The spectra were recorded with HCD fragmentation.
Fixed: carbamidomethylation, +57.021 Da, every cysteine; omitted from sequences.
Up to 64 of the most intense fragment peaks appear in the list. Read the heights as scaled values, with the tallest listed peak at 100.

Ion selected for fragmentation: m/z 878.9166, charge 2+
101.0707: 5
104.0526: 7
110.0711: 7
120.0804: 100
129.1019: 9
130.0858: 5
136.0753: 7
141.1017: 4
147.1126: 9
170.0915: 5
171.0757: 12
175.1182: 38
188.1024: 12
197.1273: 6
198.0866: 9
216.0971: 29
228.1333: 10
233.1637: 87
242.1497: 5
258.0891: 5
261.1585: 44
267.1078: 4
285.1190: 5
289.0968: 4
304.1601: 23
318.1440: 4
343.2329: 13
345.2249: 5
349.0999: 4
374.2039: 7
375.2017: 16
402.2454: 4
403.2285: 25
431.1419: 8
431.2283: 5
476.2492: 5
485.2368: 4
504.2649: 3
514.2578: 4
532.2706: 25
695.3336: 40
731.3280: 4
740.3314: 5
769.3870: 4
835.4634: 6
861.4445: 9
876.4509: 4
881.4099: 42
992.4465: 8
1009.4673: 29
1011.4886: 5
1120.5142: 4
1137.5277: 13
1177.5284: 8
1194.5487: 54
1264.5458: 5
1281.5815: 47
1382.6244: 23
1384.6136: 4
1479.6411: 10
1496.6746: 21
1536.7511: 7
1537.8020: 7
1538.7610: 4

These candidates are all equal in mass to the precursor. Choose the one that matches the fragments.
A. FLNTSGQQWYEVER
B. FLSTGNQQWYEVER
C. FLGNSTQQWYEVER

Answer: A
Matching the b and y ions to the spectrum gives 15 for A, 10 for B and 10 for C.

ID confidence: very high
Assigned peaks:
* 120.0804 = immonium F
* 233.1637 = a2
* 1194.5487 = y9
* 1281.5815 = y10
* 261.1585 = b2
* 881.4099 = y6
* 695.3336 = y5
* 175.1182 = y1
* 1009.4673 = y7
* 216.0971 = internal NT
* 532.2706 = y4
* 403.2285 = y3
* 1382.6244 = y11
* 304.1601 = y2
* 1496.6746 = y12
* 375.2017 = b3
* 1137.5277 = y8
* 188.1024 = internal NT-CO
* 1479.6411 = y12-NH3
* 228.1333 = internal LN
* 198.0866 = internal NT-H2O
* 992.4465 = y7-NH3
* 1177.5284 = y9-NH3
* 136.0753 = immonium Y
* 101.0707 = immonium Q
* 476.2492 = b4
* 740.3314 = y12-NH3^2
* 1264.5458 = y10-NH3
* 731.3280 = b7-NH3
* 514.2578 = y4-H2O